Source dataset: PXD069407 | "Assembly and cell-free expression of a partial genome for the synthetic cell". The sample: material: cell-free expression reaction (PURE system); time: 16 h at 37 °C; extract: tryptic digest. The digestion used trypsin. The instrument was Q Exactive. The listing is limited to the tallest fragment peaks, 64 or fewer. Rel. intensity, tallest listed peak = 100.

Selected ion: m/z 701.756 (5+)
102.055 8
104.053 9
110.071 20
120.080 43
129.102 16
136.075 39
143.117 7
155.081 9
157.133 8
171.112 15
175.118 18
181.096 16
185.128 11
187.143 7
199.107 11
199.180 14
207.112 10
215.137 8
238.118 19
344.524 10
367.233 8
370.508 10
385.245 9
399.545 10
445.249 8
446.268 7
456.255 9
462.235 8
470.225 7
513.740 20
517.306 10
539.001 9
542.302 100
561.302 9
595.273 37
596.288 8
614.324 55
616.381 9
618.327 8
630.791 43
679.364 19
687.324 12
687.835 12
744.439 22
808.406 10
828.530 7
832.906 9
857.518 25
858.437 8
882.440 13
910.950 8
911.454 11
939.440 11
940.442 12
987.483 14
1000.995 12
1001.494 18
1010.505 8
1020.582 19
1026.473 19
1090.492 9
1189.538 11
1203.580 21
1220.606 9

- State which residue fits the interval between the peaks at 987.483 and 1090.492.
  Here the gap is 103.009, a match for cysteine (C) with its residue mass of 103.009.

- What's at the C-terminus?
  It is arginine (R).

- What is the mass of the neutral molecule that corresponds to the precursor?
  Computed: 3503.744 Da. Method: (m/z − 1.00728) × 5.

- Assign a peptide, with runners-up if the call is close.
  1) RAVEGTPFECLKDAFVGPTLIAYSMEHPGAAAR [99%]

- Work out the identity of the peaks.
  102.055 is imm(E); 104.053 is imm(M); 110.071 is imm(H); 120.080 is imm(F); 136.075 is imm(Y); 143.117 is internal-AV-CO; 155.081 is internal-GP; 157.133 is internal-IA-CO; 171.112 is internal-AV; 175.118 is y1; 181.096 is internal-TP-H2O; 185.128 is internal-IA; 187.143 is internal-TL-CO; 199.107 is internal-TP; 215.137 is internal-TL; 445.249 is y5; 456.255 is b4; 462.235 is internal-KDAF; 470.225 is y9(2+); 513.740 is y10(2+); 542.302 is y6; 595.273 is y11(2+); 614.324 is b6; 630.791 is y12(2+); 679.364 is y7; 808.406 is y8; 832.906 is b15(2+); 858.437 is b8; 882.440 is b16(2+); 910.950 is b17(2+); 911.454 is b17(2+) iso1; 939.440 is y9; 940.442 is y9 iso1; 987.483 is b9; 1000.995 is b19-H2O(2+); 1001.494 is b19-NH3(2+); 1026.473 is y10; 1090.492 is b10; 1189.538 is y11; 1203.580 is b11

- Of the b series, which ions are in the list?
  b4, b6, b8, b9, b10, b11, b15, b16 and b17.

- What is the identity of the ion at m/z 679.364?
  Ion: y7. m/z: 679.364. Corresponds to the last 7 residues (HPGAAAR), charge 1+.

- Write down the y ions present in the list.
  y1, y5, y6, y7, y8, y9, y10, y11 and y12.

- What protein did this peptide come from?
  Large ribosomal subunit protein uL10 (rplJ, P0A7J5, Escherichia coli), residues 62 to 94.